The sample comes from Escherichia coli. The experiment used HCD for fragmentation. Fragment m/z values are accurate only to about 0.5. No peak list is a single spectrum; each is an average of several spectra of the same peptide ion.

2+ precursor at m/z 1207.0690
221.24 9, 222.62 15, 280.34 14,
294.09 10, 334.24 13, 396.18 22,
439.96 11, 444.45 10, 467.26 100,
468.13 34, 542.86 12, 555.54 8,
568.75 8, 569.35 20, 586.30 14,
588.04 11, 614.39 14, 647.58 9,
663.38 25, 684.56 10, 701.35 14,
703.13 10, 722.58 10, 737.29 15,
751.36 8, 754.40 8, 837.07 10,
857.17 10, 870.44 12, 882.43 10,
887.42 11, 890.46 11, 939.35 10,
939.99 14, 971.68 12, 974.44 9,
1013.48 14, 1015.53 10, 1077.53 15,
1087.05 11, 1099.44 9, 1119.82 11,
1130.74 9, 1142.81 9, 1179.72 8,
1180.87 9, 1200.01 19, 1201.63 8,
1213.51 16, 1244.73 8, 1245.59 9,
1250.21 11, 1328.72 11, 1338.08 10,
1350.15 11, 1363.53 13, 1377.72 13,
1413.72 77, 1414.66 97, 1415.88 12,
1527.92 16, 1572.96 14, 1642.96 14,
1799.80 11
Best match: E[Glu->pyro-Glu]LGNAFSADIPDFDLYSSNTVR
Confidence: highly likely
Modified residues: cyclisation to pyroglutamate on E1
Chemical formula: C107H157N27O37
Share of listed intensity explained: 35%
Bond coverage: 8 of 21
Order not shown by the fragments: E1-N4, A8-D9, P11-D12, F13-Y16, S17-R22
Fragment annotation:
467.26 → b5
1413.72 → y12
468.13 → b5 13C
663.38 → y6
396.18 → b4
701.35 → b7
614.39 → b6
586.30 → a6
870.44 → b9-NH3
887.42 → b9
1799.80 → y16
857.17 → y15++
754.40 → b8-H2O
1201.63 → y10